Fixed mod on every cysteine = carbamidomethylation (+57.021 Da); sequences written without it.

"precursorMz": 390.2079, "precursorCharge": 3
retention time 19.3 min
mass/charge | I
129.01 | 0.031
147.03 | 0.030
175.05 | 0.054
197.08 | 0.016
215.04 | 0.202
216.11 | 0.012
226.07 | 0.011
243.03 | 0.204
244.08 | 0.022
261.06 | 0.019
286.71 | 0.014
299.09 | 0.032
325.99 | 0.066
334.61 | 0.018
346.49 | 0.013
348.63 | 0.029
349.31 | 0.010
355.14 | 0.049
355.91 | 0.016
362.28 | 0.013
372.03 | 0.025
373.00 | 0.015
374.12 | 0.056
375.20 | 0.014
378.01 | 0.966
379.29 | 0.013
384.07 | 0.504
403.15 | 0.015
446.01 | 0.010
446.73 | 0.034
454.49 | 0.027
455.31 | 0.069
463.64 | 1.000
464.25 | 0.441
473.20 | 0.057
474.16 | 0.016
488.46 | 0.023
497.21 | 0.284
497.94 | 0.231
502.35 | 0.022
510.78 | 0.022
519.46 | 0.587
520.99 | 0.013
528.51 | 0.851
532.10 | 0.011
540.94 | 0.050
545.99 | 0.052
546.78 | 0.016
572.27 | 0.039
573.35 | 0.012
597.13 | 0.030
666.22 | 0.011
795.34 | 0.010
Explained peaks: {"129.01": "y1-H2O", "147.03": "y1", "215.04": "a2", "243.03": "b2", "299.09": "b5²⁺", "348.63": "b6²⁺", "355.14": "y6²⁺", "374.12": "y3", "375.20": "y3+i", "463.64": "y8²⁺", "473.20": "y4", "474.16": "y4+i", "528.51": "y9²⁺", "572.27": "y5", "573.35": "y5+i", "597.13": "b5"}
Peptide: IECGHVVLNK, high
Molecular formula: C50H85N15O15S
Matched intensity: 42%
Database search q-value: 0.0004
Precursor neutral mass: 1167.602 Da
Residues the ladder does not order: C3-G4, L8-N9

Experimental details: Sample details: run type: standard; material: synthetic tryptic peptide pool. Acquisition details: instrument Orbitrap Fusion ETD, fragmentation CID. MS2 resolution: low (0.5 m/z tolerance). Origin: chemical peptide synthesis.